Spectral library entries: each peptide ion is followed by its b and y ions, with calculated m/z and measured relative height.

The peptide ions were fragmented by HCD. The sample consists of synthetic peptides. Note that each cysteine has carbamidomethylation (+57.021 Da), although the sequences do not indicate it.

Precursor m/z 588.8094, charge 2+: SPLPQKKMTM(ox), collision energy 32
166.053: 19.0% = y1
185.092: 68.0% = b2
267.101: 12.0% = y2
298.176: 22.0% = b3
440.225: 60.0% = y7++
496.767: 13.0% = y8++
506.286: 3.0% = b9++
523.287: 5.0% = b5
526.236: 13.0% = y4
545.293: 5.0% = y9++
654.331: 16.0% = y5
779.477: 6.0% = b7
782.390: 8.0% = y6
879.443: 100.0% = y7
910.518: 5.0% = b8
992.527: 10.0% = y8

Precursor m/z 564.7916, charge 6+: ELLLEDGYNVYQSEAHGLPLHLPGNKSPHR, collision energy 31
137.082: 14.0% = y3+++
175.119: 16.0% = y1
205.119: 5.0% = y3++
243.134: 29.0% = b2
248.635: 5.0% = y4++
312.178: 4.0% = y2
356.218: 18.0% = b3
369.704: 2.0% = y6++
381.544: 3.0% = y10+++
398.215: 4.0% = y7++
409.231: 29.0% = y3
446.741: 73.0% = y8++
451.590: 7.0% = y12+++
469.302: 4.0% = b4
496.263: 20.0% = y4
503.283: 16.0% = y9++
553.978: 8.0% = y15+++
571.812: 8.0% = y10++
577.657: 5.0% = y16+++
598.345: 3.0% = b5
624.358: 4.0% = y5
649.682: 30.0% = y18+++
676.881: 18.0% = y12++
692.368: 15.0% = y19+++
713.372: 3.0% = b6
738.401: 3.0% = y6
746.722: 23.0% = y20+++
761.934: 16.0% = y14++
770.393: 9.0% = b7
795.422: 8.0% = y7
817.760: 3.0% = y22+++
830.463: 9.0% = y15++
865.982: 3.0% = y16++
892.475: 100.0% = y8
930.503: 4.0% = y17++
933.456: 8.0% = b8
974.019: 6.0% = y18++
1005.559: 8.0% = y9
1047.499: 4.0% = b9

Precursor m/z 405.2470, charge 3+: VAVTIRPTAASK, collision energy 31
147.113: 39.0% = y1
171.113: 46.0% = b2
234.145: 34.0% = y2
270.181: 2.0% = b3
305.182: 8.0% = y3
365.714: 2.0% = y7++
376.219: 3.0% = y4
422.256: 15.0% = y8++
472.780: 63.0% = y9++
522.314: 100.0% = y10++
534.314: 6.0% = b11++
557.833: 90.0% = y11++
574.320: 10.0% = y6
730.421: 5.0% = y7
843.505: 6.0% = y8
944.552: 17.0% = y9

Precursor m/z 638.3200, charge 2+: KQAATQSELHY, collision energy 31
182.081: 8.6% = y1
257.161: 15.5% = b2
319.140: 100.0% = y2
328.198: 12.1% = b3
399.235: 8.6% = b4
432.224: 25.9% = y3
474.725: 3.4% = y8++
500.283: 3.4% = b5
547.783: 37.9% = b10++
561.267: 5.2% = y4
574.273: 1.7% = y10++
628.341: 5.2% = b6
648.299: 19.0% = y5
715.373: 3.4% = b7
776.357: 8.6% = y6
844.416: 22.4% = b8
877.405: 22.4% = y7
948.442: 27.6% = y8
957.500: 53.5% = b9
1019.479: 63.8% = y9
1147.538: 19.0% = y10

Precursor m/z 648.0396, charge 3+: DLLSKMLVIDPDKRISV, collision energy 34
118.086: 3.0% = y1
205.118: 3.0% = y2
229.118: 43.0% = b2
301.703: 8.0% = y5++
342.202: 10.0% = b3
359.216: 2.0% = y6++
401.231: 3.0% = b7++
407.743: 100.0% = y7++
429.234: 5.0% = b4
450.765: 2.0% = b8++
465.256: 12.0% = y8++
474.303: 4.0% = y4
521.798: 8.0% = y9++
557.329: 3.0% = b5
571.332: 5.0% = y10++
602.398: 30.0% = y5
627.874: 7.0% = y11++
688.370: 8.0% = b6
693.395: 13.0% = y12++
717.425: 9.0% = y6
757.442: 10.0% = y13++
800.958: 34.0% = y14++
801.454: 42.0% = b7
814.478: 44.0% = y7
857.500: 20.0% = y15++
900.522: 15.0% = b8
929.505: 14.0% = y8
1013.606: 2.0% = b9
1042.589: 8.0% = y9
1128.633: 4.0% = b10
1141.658: 4.0% = y10
1254.742: 2.0% = y11

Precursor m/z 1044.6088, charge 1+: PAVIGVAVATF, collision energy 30
166.086: 2.0% = y1
169.097: 30.0% = b2
267.134: 4.0% = y2
268.166: 85.0% = b3
338.171: 2.0% = y3
381.250: 39.0% = b4
437.239: 1.0% = y4
438.271: 79.0% = b5
537.340: 59.0% = b6
608.377: 100.0% = b7
664.366: 1.0% = y7
707.445: 28.0% = b8
777.451: 2.0% = y8
778.482: 14.0% = b9
879.530: 3.0% = b10

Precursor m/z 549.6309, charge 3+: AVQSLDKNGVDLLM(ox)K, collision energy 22
147.113: 2.0% = y1
171.113: 36.0% = b2
294.148: 2.0% = y2
299.171: 17.0% = b3
318.175: 3.0% = y5++
367.709: 2.0% = y6++
386.203: 4.0% = b4
396.220: 1.0% = y7++
407.232: 5.0% = y3
428.730: 2.0% = b8++
457.241: 8.0% = b9++
499.287: 2.0% = b5
506.775: 8.0% = b10++
517.289: 3.0% = y9++
520.316: 5.0% = y4
564.288: 4.0% = b11++
574.803: 20.0% = y10++
614.314: 2.0% = b6
620.830: 1.0% = b12++
631.345: 15.0% = y11++
635.343: 39.0% = y5
674.861: 81.0% = y12++
734.412: 3.0% = y6
738.890: 100.0% = y13++
742.409: 2.0% = b7
788.424: 1.0% = y14++
791.433: 3.0% = y7
856.452: 1.0% = b8
905.476: 1.0% = y8
913.474: 11.0% = b9

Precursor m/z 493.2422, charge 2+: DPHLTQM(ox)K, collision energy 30
147.113: 7.0% = y1
213.087: 4.0% = b2
294.148: 6.0% = y2
350.146: 9.0% = b3
387.202: 88.0% = y6++
435.729: 100.0% = y7++
463.230: 3.0% = b4
523.254: 18.0% = y4
636.339: 28.0% = y5
773.397: 11.0% = y6

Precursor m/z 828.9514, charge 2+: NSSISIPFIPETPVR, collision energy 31
202.082: 9.0% = b2
289.114: 3.0% = b3
371.240: 2.0% = y3
402.198: 2.0% = b4
472.288: 5.0% = y4
489.230: 3.0% = b5
698.383: 21.0% = y6
811.467: 2.0% = y7
958.536: 2.0% = y8
1055.588: 100.0% = y9
1056.572: 39.0% = b10
1168.672: 5.0% = y10
1255.704: 13.0% = y11
1368.789: 2.0% = y12